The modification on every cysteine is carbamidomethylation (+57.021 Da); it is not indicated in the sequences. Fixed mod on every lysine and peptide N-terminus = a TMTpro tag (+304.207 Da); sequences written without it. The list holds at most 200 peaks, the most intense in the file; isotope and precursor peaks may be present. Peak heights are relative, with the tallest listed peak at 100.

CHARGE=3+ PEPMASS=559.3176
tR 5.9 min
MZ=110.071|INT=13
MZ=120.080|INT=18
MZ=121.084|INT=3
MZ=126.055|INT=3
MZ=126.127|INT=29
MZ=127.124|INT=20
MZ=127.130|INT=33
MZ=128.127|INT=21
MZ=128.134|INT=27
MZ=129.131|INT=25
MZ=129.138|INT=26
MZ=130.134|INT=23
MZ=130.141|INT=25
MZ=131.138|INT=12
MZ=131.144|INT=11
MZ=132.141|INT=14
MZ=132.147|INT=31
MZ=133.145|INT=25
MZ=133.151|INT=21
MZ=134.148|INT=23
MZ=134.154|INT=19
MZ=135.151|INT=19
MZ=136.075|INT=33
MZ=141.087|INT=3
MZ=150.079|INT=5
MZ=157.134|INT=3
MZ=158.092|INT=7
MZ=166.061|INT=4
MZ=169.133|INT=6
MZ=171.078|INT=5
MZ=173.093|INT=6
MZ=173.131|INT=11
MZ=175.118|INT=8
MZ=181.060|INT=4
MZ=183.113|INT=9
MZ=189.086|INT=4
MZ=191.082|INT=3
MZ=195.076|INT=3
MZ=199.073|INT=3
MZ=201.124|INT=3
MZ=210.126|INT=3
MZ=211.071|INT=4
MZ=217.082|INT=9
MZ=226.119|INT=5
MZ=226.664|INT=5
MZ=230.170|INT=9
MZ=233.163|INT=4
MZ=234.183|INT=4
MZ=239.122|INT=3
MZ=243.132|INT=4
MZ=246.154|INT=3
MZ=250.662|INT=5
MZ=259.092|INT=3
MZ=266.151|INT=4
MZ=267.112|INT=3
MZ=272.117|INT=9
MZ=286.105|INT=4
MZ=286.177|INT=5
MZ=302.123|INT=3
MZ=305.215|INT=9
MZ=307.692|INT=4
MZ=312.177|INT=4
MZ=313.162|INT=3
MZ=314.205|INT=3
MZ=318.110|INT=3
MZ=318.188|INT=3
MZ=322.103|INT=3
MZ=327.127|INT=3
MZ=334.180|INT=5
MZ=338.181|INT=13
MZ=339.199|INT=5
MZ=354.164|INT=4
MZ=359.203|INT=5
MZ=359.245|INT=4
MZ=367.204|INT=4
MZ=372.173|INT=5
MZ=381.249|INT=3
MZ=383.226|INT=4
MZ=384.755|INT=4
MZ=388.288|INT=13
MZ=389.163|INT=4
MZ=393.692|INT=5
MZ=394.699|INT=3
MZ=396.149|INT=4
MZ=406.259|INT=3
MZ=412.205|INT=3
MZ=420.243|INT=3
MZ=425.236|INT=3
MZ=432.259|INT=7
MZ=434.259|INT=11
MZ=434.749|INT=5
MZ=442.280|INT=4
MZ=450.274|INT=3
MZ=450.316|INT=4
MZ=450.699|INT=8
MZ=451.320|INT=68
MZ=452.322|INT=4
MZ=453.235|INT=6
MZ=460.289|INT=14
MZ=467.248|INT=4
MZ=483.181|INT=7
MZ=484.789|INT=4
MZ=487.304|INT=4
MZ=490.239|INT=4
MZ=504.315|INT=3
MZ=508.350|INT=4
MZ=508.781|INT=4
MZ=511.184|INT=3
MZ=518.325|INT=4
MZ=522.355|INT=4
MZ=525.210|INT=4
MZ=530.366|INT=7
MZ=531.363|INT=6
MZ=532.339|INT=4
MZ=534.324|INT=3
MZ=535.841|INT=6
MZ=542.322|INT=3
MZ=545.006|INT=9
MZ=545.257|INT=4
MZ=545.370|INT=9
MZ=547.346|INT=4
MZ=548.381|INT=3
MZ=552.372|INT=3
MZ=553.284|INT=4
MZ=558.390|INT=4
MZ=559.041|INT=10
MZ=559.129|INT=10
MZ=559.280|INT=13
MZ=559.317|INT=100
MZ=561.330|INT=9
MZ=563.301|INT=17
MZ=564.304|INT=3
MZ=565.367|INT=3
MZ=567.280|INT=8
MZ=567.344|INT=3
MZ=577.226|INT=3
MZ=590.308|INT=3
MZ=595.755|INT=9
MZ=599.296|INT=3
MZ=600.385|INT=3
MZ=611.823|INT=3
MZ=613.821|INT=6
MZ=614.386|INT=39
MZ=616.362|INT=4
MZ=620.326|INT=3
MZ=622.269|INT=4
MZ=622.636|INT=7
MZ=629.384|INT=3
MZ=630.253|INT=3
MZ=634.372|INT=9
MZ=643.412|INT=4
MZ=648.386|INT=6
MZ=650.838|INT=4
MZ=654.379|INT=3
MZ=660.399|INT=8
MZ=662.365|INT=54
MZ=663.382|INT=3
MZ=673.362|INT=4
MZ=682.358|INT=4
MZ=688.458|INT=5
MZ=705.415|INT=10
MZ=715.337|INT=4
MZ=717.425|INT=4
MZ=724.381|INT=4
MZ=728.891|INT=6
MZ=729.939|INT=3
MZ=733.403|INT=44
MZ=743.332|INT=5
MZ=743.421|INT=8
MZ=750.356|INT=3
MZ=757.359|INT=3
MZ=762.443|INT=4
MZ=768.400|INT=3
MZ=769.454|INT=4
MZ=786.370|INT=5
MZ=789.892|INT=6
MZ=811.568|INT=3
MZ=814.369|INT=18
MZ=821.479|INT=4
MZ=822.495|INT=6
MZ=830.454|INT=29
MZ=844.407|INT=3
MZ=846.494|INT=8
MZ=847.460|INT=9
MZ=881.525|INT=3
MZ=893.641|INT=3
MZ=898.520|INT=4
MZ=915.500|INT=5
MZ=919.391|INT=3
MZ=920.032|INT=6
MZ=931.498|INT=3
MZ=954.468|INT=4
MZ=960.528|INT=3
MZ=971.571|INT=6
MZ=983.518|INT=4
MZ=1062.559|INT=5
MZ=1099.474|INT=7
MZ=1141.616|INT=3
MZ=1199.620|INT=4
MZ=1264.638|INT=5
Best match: EEVALSEYK - 99%
Mods: only the fixed ones
Molecular formula: C63[13C]14H124N12[15N]4O24
Backbone bonds with an ion: 8 of 8
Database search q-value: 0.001
Protein: Microtubule-associated protein 2 (MAP2, P11137)
Residues: 1357-1365
Protein's organism: Homo sapiens
Order not fixed by the main ion series: none
Peak identities: 559.32 precursor³⁺; 451.32 y1; 662.37 b3; 733.40 b4; 614.39 y2; 127.13 reporter; 136.08 imm. Y; 132.15 reporter; 126.13 reporter; 830.45 y4; 128.13 reporter; 129.14 reporter; 129.13 reporter; 130.14 reporter; 133.15 reporter; 134.15 reporter; 130.13 reporter; 133.15 reporter; 128.13 reporter; 127.12 reporter; 135.15 reporter; 134.15 reporter; 563.30 b2; 132.14 reporter; 131.14 reporter; 434.26 b1; 131.14 reporter; 634.37 a3; 305.22 cleaved tag; 743.42 y3; 846.49 b5; 915.50 b6-H2O; 1062.56 b7; 452.32 y1 M+1; 307.69 y2²⁺; 406.26 a1; 564.30 b2 M+1

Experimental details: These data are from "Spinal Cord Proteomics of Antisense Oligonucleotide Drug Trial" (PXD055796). Sample source (organism): Homo sapiens. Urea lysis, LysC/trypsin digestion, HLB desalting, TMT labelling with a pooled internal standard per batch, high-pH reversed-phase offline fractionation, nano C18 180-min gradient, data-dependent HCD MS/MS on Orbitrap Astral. Recorded for this sample: run type: fraction series; material: spinal cord tissue; extract: high-pH reversed-phase peptide fraction; fraction: 56. Digest: trypsin. The instrument in this experiment was Orbitrap Astral; ions were fragmented by HCD.